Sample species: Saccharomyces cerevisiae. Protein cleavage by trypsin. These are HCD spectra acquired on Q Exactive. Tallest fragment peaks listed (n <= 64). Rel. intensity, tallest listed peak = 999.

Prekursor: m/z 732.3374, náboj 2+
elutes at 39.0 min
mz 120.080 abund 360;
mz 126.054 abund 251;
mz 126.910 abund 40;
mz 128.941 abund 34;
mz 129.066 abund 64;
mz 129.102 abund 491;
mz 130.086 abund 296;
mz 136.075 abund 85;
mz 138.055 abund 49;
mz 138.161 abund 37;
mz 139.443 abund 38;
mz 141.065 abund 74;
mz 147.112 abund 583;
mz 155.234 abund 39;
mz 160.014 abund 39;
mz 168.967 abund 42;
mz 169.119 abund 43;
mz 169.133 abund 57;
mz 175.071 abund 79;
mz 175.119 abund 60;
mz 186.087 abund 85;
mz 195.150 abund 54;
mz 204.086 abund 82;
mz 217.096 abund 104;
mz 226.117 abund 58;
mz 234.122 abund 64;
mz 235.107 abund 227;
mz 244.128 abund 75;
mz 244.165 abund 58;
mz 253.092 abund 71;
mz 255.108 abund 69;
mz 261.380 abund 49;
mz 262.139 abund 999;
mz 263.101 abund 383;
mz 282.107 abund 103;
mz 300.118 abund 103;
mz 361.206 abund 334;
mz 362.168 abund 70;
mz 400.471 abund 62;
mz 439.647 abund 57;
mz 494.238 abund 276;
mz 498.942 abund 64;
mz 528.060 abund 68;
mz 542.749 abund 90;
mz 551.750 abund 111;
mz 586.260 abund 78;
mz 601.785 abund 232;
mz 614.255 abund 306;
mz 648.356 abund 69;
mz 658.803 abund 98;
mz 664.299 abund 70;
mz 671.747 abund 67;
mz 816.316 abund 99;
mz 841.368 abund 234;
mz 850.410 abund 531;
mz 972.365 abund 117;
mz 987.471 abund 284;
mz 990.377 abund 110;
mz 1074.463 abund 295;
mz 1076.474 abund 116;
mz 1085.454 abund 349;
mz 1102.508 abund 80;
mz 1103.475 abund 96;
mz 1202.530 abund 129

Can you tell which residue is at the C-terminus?
Lysine, written K.

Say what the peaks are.
147.112,y1 +K
262.139,y2 +D
361.206,y3 +V
648.356,y6 +SSL
850.410,y8 +SD
987.471,y9 +H
494.238,y9++
1102.508,y10 +D
551.750,y10++
658.803,y12++ +DV
263.101,b2 +FD
362.168,b3 +V
614.255,b5 +DH
816.316,b7 +SD
990.377,b9 +SS
1202.530,b11 +LV
129.102,y1-H2O
130.086,y1-NH3
244.128,y2-H2O
542.749,y10-H2O++
972.365,b9-H2O
1085.454,b10-H2O
235.107,a2
586.260,a5
175.071,int(SS)
253.092,int(DH)
120.080,imm F

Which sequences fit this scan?
FDVDHSDSSLVDK
Confidence in the match: high

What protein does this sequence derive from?
Dolichyl-diphosphooligosaccharide--protein glycosyltransferase subunit SWP1 (SWP1, Q02795), residues 161 to 173.